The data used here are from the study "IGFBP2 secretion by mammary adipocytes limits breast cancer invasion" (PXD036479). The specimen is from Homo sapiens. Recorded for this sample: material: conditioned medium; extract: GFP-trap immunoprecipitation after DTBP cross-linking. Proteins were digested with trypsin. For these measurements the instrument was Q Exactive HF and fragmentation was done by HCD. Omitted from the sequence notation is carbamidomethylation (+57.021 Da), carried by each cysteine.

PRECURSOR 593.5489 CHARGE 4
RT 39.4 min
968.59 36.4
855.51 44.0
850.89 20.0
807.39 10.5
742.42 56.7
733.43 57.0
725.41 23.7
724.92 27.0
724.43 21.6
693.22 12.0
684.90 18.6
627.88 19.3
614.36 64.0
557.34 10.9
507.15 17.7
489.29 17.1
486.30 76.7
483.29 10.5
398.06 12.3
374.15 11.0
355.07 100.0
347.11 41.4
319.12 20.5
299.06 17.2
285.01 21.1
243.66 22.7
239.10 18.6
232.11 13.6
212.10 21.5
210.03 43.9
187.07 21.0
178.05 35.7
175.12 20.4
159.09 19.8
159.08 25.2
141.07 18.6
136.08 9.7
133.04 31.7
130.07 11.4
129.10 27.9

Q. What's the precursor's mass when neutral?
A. Subtract 1.00728 from the m/z and multiply the result by 4: 2370.166 Da.

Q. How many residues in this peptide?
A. Its length is 21 residues.

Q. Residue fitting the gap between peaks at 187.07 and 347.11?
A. Observed 160.04, residue mass 160.03, matched to cysteine (C) with carbamidomethylation.

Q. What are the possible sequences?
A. GECWCVNPNTGKLIQGAPTIR - 99%

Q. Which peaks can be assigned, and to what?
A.
y1 +R 175.12
y4 +PTI 486.30
y4^2+ 243.66
y5 +A 557.34
y6 +G 614.36
y7 +Q 742.42
y8 +I 855.51
y9 +L 968.59
y12^2+ +TGK 627.88
y13^2+ +N 684.90
y14^2+ +P 733.43
y14^3+ 489.29
b2 +GE 187.07
b3 +C 347.11
b5 +WC 693.22
y14-H2O^2+ 724.43
y14-NH3^2+ 724.92
a2 159.08
internal NP 212.10
internal CVN 374.15
internal CWC 507.15
imm(C(cam)) 133.04
imm(W) 159.09